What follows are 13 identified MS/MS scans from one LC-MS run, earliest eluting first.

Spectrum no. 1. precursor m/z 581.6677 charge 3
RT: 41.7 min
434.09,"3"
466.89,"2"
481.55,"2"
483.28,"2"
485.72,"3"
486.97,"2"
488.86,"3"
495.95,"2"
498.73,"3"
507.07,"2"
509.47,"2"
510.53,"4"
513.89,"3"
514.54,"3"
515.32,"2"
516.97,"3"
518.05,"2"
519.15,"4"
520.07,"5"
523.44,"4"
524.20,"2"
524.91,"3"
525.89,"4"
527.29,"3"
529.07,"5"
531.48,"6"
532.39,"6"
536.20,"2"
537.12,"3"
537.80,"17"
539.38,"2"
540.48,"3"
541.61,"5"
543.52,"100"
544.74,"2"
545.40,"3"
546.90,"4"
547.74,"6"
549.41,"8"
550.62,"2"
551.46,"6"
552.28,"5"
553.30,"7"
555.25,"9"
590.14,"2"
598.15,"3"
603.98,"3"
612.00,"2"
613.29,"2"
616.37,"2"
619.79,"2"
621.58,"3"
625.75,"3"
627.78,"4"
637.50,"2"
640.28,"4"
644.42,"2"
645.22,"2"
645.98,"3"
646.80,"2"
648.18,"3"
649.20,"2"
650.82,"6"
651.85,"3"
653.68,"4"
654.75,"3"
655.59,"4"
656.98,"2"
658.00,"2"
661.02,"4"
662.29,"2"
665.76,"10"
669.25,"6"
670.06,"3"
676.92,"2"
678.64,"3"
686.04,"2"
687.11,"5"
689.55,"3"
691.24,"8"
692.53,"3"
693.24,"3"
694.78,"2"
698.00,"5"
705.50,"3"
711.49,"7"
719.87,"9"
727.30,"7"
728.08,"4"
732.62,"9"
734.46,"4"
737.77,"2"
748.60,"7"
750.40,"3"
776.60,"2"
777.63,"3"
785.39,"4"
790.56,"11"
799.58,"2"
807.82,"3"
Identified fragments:
543.52 → y15 3+
719.87 → b13 2+
Top hit: DVRAKPRNISSLTGTK 90%
Mass error: +0.8 ppm
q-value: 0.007

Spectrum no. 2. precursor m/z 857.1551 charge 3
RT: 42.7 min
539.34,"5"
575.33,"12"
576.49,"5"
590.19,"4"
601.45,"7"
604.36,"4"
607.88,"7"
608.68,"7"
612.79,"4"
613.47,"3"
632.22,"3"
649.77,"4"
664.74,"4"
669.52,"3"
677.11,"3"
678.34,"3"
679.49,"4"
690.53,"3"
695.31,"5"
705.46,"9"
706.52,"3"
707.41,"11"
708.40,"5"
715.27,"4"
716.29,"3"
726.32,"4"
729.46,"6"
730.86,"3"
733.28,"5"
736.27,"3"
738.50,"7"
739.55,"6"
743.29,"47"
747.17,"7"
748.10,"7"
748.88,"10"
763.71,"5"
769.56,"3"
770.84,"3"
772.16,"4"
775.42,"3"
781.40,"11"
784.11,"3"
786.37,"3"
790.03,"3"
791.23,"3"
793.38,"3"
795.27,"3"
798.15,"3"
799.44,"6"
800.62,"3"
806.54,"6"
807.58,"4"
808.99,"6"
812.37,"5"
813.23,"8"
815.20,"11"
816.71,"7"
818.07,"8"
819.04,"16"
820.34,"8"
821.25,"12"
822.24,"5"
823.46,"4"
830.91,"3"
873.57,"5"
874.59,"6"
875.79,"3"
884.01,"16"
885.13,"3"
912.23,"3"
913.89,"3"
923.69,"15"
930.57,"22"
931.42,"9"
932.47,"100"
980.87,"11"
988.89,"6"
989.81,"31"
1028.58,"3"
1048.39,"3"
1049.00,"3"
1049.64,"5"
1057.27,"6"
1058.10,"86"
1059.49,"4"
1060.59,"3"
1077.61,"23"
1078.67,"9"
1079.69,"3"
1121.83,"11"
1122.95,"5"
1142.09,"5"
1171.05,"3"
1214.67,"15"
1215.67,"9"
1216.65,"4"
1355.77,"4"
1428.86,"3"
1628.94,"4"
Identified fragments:
601.45 → y5
729.46 → y6 +K
873.57 → y8 +GS
930.57 → y9 +G
1214.67 → y11 +HF
607.88 → y11 2+
1428.86 → y13 +TI
1628.94 → y15 +SI
815.20 → y15 2+
884.01 → y16 2+ +H
932.47 → y17 2+ +P
705.46 → y19 3+ +HN
1121.83 → y20 2+ +K
781.40 → y21 3+ +V
819.04 → y22 3+ +I
707.41 → b6
1028.58 → b9 +PHS
1355.77 → b12 +ITI
575.33 → b5-H2O
1077.61 → y10 or b20 2+
576.49 → b5-H2O 13C
708.40 → b6 13C
931.42 → y9 13C
1215.67 → y11 13C
Top hit: DIVKHNPHSITIHFGGSKGKKIR 99%
Mass error: +1.3 ppm
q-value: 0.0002

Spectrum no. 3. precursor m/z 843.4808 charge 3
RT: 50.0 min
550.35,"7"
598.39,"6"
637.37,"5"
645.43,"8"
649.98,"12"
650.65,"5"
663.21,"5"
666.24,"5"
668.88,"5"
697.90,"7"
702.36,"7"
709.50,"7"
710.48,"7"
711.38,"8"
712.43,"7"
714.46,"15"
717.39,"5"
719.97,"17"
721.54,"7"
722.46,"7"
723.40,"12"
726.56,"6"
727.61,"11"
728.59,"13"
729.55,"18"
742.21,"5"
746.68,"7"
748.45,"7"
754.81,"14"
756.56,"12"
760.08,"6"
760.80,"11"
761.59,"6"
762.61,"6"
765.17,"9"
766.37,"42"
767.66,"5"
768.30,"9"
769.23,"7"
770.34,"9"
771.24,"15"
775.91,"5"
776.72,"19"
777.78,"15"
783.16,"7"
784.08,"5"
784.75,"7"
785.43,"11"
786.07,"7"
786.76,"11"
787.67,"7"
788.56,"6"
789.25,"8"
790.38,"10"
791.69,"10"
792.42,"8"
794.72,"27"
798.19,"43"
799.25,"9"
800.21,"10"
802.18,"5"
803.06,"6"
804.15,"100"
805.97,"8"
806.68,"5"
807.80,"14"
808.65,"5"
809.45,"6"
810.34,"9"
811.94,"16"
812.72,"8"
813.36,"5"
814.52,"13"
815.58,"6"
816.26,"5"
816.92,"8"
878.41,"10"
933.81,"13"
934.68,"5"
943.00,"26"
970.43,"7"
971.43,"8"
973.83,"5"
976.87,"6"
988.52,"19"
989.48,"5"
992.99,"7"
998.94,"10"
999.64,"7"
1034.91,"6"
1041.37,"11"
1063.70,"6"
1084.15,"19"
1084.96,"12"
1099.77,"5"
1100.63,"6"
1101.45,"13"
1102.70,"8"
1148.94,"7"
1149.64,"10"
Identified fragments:
1099.77 → b10
649.98 → b12 2+ +AQ
878.41 → b16 2+
1084.15 → b20 2+
766.37 → b21 3+ +E
804.15 → b22 3+ +L
Top hit: (ac)-ASKSEKAVKKAQKLSKEPSVELT 98%
Mass error: -0.6 ppm
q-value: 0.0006

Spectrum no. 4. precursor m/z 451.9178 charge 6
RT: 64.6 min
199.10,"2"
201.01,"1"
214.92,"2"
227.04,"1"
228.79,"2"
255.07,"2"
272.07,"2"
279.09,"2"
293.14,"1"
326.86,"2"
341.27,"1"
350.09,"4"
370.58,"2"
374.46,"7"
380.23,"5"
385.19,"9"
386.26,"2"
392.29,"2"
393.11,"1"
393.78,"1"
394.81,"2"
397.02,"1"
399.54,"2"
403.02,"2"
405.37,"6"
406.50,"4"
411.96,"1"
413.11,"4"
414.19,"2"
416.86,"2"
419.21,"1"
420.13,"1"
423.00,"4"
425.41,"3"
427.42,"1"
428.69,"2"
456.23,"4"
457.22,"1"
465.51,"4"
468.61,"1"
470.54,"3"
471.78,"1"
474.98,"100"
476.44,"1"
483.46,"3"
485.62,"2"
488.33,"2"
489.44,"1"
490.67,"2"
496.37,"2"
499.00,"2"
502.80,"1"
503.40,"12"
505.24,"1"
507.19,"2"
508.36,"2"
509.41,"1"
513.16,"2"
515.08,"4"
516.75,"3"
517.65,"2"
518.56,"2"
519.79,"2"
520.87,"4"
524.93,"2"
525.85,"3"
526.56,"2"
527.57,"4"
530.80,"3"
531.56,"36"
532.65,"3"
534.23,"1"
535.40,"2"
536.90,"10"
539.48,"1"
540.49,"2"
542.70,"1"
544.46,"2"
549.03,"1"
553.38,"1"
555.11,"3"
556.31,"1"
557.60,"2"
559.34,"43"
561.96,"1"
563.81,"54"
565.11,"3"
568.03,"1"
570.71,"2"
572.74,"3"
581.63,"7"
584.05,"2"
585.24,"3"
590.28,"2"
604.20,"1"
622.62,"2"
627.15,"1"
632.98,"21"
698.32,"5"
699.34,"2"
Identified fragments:
632.98 → y16 3+
272.07 → b2 +DR
385.19 → b3 +L
456.23 → b4 +A
585.24 → b5 +E
698.32 → b6 +L
386.26 → b3 13C
457.22 → b4 13C
699.34 → b6 13C
Top hit: DRLAELIPEKQAEIKKFRAEHGQ 90%
Mass error: +0.7 ppm
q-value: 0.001

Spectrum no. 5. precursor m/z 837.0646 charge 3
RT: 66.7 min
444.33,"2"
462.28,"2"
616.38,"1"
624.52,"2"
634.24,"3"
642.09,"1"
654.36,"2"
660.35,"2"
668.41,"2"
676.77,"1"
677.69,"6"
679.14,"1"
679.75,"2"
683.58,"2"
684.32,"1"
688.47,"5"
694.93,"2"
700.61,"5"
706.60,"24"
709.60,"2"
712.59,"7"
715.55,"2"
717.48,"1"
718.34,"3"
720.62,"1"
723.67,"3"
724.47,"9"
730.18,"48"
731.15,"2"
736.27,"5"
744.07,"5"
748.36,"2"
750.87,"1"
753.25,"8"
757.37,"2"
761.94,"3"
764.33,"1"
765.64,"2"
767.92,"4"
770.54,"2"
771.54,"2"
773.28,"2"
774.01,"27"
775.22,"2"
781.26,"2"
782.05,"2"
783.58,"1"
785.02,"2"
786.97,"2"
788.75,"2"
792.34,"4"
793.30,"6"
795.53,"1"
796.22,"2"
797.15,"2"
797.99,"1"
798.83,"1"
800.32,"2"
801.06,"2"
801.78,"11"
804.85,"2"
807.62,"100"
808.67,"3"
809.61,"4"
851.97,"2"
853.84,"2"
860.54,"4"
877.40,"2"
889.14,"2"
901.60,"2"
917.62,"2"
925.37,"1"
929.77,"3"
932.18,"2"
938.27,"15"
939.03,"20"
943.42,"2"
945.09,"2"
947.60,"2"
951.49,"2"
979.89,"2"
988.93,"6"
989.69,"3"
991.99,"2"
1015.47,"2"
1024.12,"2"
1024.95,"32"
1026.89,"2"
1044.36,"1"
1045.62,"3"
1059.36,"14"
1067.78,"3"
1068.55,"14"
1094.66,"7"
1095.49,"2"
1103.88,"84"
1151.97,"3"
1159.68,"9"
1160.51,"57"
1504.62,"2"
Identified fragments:
462.28 → y5
634.24 → y7 +TA
1159.68 → b11
688.47 → b13 2+ +SE
860.54 → b16 2+ +EKS
938.27 → b18 2+ +GV
988.93 → b19 2+ +T
1024.95 → b20 2+ +A
1160.51 → b23 2+ +SAI
807.62 → b24 3+ +T
724.47 → y15-H2O 2+
730.18 → y22-H2O 3+ or b22-H2O 3+
774.01 → b23 3+ or y16-H2O 2+
801.78 → b24-H2O 3+ or b24-NH3 3+
1059.36 → b21-H2O 2+ or b21-NH3 2+
1103.88 → y22 2+ or b22 2+
Top hit: DSTEPKASEVDSEEKSGVTASAITA 99%
Mass error: +0.2 ppm
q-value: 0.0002

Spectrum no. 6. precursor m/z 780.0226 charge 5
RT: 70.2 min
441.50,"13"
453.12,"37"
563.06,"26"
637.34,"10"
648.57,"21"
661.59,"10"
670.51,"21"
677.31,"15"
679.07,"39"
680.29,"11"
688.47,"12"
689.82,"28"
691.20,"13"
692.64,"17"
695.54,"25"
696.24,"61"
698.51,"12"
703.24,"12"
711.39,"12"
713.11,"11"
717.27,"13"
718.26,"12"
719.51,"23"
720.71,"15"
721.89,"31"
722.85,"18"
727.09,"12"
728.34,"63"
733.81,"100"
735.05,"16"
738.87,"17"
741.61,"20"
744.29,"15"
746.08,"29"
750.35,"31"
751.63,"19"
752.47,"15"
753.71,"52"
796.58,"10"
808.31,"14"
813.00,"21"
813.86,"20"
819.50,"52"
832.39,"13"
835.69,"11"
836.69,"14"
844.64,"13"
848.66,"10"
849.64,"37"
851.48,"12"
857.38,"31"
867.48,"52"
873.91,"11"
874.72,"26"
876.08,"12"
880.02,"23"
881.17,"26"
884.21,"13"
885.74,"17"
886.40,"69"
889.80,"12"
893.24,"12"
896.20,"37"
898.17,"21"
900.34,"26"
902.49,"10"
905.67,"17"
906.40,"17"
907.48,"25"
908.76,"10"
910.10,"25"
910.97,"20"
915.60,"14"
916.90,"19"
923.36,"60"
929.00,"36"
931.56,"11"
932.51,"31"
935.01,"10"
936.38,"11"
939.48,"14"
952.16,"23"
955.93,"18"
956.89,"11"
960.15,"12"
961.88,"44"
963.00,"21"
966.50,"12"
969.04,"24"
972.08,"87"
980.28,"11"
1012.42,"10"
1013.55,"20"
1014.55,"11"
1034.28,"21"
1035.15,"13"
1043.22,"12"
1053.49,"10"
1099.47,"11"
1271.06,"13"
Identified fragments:
703.24 → y6
679.07 → y12 2+
1043.22 → y19 2+
733.81 → y20 3+ +I
819.50 → y22 3+ +EK
961.88 → y26 3+
915.60 → b9
935.01 → b18 2+
Top hit: DGSGSVQRKVVQSLEKIGVLEKSDNGGRRISQQGQR 90%
Mass error: +0.8 ppm
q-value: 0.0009

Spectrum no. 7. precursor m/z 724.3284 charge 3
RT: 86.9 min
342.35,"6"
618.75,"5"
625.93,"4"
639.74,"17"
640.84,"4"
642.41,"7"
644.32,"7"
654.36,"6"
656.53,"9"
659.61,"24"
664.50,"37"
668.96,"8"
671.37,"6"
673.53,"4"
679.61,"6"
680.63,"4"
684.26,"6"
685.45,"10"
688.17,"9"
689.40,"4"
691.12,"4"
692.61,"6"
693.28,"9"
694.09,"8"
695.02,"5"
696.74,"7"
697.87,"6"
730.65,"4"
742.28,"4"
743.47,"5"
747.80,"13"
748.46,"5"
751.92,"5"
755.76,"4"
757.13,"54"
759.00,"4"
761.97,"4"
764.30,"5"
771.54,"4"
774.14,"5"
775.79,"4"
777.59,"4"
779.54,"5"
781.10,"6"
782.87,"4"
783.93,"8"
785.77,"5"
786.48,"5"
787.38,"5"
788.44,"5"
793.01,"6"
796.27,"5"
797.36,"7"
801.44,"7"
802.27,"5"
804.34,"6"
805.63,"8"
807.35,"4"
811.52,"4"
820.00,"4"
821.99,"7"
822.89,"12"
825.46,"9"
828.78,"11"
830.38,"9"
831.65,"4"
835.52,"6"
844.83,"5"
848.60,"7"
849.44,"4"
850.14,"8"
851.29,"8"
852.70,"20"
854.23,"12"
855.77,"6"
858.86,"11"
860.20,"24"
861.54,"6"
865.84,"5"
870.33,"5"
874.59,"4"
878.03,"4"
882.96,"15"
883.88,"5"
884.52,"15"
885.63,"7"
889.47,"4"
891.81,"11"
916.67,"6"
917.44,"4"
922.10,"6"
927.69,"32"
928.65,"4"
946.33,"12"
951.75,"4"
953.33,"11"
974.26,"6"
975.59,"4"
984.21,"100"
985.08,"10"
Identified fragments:
693.28 → b12 2+
757.13 → b13 2+ +Q
805.63 → b14 2+ +P
927.69 → b16 2+ +ED
984.21 → b17 2+ +I
656.53 → b17 3+
747.80 → b13-H2O 2+
Top hit: DNSHVSHTELYTQPEDIW 98%
Mass error: +1.4 ppm
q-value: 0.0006

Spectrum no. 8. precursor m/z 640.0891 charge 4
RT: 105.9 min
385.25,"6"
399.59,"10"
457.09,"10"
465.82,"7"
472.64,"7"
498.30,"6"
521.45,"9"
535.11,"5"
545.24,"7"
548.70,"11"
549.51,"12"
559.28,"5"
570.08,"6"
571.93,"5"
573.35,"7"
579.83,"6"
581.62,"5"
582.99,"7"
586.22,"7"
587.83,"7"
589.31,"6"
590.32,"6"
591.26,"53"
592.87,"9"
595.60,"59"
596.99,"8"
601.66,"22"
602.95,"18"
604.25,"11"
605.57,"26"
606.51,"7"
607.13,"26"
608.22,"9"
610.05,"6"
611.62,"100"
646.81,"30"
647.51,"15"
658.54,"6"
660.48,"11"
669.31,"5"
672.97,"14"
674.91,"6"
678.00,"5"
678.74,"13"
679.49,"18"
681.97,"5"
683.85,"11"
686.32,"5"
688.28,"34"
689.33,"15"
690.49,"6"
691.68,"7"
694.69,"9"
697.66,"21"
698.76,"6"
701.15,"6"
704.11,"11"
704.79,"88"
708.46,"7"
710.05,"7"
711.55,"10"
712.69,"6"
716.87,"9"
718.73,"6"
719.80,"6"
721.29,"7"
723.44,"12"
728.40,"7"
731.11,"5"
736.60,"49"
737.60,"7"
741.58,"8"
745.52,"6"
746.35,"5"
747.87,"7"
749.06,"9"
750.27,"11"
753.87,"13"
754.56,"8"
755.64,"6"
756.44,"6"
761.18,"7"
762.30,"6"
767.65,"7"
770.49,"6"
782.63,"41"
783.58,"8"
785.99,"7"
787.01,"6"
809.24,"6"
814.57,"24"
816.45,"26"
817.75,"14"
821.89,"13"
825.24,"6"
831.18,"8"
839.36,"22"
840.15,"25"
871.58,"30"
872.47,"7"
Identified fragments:
736.60 → y12 2+
814.57 → y14 2+ +GV
871.58 → y15 2+ +N
385.25 → b3 +DLR
589.31 → b5 +FG
688.28 → b6 +V
816.45 → b7 +K
601.66 → b11 2+
689.33 → b6 13C
Top hit: DLRFGVKNGVDM(ox)IFASFIRRAE 99%
Mass error: +0.1 ppm
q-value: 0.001

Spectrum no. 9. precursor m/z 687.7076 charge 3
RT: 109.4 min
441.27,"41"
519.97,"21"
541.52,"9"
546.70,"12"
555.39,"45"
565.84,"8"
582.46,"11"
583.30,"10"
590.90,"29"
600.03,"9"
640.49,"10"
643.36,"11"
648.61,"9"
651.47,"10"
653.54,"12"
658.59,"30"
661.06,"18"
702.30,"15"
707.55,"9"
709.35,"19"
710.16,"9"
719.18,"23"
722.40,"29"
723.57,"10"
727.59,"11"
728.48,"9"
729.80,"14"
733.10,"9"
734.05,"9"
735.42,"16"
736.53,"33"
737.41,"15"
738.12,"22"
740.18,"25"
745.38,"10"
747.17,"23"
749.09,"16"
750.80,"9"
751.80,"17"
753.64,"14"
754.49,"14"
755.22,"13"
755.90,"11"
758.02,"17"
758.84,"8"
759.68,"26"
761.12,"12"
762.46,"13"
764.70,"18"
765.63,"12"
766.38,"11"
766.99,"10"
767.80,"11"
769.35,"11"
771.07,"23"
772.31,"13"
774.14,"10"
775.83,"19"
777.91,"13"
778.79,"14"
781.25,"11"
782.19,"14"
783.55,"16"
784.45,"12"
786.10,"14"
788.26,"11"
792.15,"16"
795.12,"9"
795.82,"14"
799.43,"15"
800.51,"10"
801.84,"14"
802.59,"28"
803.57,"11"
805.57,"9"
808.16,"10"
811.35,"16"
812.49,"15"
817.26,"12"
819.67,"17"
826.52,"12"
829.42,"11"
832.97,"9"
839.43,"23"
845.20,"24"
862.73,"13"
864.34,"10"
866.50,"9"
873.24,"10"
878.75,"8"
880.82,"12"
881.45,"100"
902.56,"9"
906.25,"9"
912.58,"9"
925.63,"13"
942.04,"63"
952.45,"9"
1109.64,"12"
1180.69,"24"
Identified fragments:
881.45 → y7
441.27 → y7 2+
952.45 → y8 +A
925.63 → b8
519.97 → b9 2+ +L
1109.64 → b10 +A
555.39 → b10 2+
1180.69 → b11 +A
740.18 → b14 2+ +PNS
942.04 → b17 2+ +YKL
590.90 → b11 2+ or b16 3+
Top hit: DLKIENVLLAAPNSYKLC(cam) 90%
Mass error: +1.6 ppm
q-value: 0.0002

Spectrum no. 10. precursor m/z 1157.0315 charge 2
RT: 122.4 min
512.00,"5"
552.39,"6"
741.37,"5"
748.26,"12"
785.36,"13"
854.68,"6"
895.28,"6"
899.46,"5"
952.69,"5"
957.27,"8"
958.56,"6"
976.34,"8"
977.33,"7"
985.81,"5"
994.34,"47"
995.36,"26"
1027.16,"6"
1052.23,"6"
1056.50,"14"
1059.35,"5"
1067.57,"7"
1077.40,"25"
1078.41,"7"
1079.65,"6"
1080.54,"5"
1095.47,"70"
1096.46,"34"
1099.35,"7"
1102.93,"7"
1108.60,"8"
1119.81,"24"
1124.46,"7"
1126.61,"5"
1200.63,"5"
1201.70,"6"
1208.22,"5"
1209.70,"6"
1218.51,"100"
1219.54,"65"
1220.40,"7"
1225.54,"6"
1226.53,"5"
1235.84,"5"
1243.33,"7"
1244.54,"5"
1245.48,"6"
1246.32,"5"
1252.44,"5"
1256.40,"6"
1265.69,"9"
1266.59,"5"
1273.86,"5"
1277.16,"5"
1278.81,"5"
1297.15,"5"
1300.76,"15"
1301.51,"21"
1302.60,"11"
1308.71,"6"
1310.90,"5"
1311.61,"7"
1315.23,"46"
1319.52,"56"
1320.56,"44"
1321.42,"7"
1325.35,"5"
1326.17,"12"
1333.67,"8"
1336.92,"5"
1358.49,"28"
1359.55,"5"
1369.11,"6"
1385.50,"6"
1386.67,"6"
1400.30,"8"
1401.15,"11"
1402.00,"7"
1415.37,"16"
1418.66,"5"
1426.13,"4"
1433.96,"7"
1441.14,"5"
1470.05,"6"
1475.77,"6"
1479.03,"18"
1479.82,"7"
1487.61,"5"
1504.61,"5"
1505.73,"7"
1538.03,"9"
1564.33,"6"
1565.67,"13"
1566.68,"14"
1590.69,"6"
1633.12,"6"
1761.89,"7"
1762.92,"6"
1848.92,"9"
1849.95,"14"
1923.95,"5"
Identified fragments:
1218.51 → y12
1319.52 → y13 +T
1418.66 → y14 +V
1565.67 → y15 +F
1761.89 → y17 +PV
1848.92 → y18 +S
748.26 → b7
895.28 → b8 +F
994.34 → b9 +V
1095.47 → b10 +T
1504.61 → b14
1301.51 → y13-H2O
976.34 → b9-H2O
1077.40 → b10-H2O
1487.61 → b14-NH3
995.36 → b9 13C
1096.46 → b10 13C
1219.54 → y12 13C
1302.60 → y13-H2O 13C
1320.56 → y13 13C
1566.68 → y15 13C
1762.92 → y17 13C
Top hit: DEGYSPVFVTPPTNSPYAEVSG 90%
Mass error: -0.0 ppm
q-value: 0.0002

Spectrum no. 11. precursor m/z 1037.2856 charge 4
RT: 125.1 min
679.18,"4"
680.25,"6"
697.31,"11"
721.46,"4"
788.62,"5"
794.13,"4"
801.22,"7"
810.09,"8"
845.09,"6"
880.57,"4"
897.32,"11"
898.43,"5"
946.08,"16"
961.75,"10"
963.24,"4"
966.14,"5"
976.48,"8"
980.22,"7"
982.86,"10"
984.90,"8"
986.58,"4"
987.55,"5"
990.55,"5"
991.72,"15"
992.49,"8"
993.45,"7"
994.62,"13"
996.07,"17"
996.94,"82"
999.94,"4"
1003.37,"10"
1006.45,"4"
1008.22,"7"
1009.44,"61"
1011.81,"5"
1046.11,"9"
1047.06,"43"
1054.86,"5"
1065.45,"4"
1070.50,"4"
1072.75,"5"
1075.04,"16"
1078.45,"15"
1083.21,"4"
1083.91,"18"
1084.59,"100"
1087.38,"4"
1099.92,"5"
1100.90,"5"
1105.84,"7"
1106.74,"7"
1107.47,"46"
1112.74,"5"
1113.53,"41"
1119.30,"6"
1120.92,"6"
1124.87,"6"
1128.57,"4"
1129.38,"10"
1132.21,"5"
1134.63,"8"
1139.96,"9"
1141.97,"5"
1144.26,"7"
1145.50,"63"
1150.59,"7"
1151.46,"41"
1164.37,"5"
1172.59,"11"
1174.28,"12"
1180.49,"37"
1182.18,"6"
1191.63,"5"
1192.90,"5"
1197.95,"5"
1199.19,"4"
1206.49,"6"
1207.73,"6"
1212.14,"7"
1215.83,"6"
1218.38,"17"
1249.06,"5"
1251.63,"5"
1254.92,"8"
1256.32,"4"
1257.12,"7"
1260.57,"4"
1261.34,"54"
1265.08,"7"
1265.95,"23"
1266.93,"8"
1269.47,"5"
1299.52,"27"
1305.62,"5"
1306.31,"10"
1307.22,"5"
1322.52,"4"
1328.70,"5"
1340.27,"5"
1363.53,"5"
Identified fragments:
697.31 → y6
897.32 → y8 +SI
946.08 → y18 2+
1084.59 → b10
982.86 → b17 2+
1047.06 → b18 2+ +E
1172.59 → b20 2+ +YS
898.43 → y8 13C
Top hit: (ac)-SASVELKPTEKFSKFLEEYSSVPVRAAIISISNENSF 90%
Mass error: -1.8 ppm
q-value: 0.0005

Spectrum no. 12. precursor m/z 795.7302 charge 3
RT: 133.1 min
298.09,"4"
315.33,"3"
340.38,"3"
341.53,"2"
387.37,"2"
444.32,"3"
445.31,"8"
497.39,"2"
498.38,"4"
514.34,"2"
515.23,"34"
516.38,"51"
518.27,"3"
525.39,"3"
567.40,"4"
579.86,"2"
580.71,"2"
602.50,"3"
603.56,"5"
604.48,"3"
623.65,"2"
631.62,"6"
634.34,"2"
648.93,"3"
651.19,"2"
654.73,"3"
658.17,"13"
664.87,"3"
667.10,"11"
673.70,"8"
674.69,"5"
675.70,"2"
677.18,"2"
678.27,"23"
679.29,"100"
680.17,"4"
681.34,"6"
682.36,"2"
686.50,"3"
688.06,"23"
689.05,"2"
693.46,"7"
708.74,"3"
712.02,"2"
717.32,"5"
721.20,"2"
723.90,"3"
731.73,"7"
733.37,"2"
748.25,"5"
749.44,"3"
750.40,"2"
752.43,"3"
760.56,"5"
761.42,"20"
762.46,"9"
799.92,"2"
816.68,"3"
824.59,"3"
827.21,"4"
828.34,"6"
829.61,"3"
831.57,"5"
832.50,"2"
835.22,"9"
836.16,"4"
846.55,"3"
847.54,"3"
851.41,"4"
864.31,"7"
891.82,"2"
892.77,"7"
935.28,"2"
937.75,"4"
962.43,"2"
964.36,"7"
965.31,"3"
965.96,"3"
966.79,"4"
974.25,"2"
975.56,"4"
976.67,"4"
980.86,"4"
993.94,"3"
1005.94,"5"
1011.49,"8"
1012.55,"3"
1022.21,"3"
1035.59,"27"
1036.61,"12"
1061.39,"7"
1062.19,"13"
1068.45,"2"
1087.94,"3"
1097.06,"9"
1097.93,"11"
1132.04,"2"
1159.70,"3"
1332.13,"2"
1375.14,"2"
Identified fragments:
717.32 → y7
864.31 → y8 +F
1011.49 → y9 +F
851.41 → b7
964.36 → b8 +L
1035.59 → b9 +A
688.06 → b12 2+ +PEI
761.42 → b13 2+ +F
835.22 → b14 2+ +F
1097.06 → b19 2+
679.29 → b12-H2O 2+ or b12-NH3 2+
965.31 → b8 13C
1012.55 → y9 13C
1036.61 → b9 13C
Top hit: DVGFERFLAPEIFFNPEIASS 99%
Mass error: -0.0 ppm
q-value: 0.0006

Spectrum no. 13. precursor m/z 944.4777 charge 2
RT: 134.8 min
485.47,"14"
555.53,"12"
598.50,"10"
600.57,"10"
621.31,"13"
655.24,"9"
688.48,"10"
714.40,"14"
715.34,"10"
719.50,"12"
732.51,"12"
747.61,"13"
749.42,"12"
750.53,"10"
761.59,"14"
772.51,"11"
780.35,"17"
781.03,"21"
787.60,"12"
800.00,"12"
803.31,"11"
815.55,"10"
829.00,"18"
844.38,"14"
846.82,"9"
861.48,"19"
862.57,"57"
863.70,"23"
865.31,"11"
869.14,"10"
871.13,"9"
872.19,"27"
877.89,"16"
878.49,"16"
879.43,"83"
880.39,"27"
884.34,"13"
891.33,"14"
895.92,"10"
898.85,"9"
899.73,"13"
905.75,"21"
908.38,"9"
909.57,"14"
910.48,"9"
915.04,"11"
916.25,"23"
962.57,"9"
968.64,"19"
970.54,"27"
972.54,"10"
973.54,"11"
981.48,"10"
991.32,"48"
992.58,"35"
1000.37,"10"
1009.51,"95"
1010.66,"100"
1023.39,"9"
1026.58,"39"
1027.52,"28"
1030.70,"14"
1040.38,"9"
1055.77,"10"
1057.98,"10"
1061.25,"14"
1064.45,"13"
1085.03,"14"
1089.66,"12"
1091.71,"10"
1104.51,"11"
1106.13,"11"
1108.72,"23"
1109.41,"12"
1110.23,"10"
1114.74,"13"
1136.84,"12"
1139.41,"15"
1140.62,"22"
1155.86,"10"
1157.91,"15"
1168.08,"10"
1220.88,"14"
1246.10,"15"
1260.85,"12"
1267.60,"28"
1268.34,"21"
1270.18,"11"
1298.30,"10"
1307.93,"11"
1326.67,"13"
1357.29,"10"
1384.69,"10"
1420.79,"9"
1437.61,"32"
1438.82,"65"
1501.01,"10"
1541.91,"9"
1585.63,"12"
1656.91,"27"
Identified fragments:
621.31 → y6
749.42 → y7 +Q
862.57 → y8 +L
1009.51 → y9 +F
1108.72 → y10 +V
780.35 → b8
879.43 → b9 +V
1026.58 → b10 +F
1267.60 → b12 +LQ
1437.61 → b14 +GI
992.58 → y9-NH3
863.70 → y8 13C
880.39 → b9 13C
1027.52 → b10 13C
Top hit: DAASSYNAVFLQGIFATI 90%
Mass error: -0.3 ppm
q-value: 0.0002

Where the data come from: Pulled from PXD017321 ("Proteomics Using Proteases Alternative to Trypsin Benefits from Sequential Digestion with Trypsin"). organism=Schizosaccharomyces pombe OY26. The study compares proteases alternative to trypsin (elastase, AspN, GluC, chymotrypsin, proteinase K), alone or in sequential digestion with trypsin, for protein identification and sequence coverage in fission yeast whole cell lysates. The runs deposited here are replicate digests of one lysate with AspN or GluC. Conditions of this sample: strain: oy26; material: whole cell lysate; extract: in-gel digest with AspN. Protease used: Asp-N. Spectra were recorded on LTQ Orbitrap Elite using CID fragmentation. Low-resolution MS/MS; allow 0.5 m/z on fragment masses.